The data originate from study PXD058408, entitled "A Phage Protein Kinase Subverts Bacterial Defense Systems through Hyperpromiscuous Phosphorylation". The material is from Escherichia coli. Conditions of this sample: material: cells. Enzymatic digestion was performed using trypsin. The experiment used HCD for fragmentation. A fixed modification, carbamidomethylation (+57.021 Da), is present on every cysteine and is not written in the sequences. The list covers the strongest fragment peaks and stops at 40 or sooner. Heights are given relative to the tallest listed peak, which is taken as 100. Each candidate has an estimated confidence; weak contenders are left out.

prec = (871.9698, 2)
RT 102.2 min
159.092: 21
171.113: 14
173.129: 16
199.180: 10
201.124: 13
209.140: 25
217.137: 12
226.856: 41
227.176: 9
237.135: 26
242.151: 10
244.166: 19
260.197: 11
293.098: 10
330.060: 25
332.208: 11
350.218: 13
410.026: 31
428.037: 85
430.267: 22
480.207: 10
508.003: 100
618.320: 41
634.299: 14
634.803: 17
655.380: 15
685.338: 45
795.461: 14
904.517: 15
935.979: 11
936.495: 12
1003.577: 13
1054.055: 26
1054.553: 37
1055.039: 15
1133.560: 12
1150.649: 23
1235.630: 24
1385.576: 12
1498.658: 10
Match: TTNYIFVTGGVVSSLGK - very likely
Modifications: none
Elemental formula: C79H127N19O25
Theoretical neutral mass: 1741.9251 Da
Precursor error: -0.0 ppm
Explained intensity: 10%
Species: Escherichia coli
Measured neutral mass: 1741.925 Da
Peak annotations:
mz,ion
904.517,y10
1003.577,y11
1150.649,y12
480.207,b4
1235.630,b12-NH3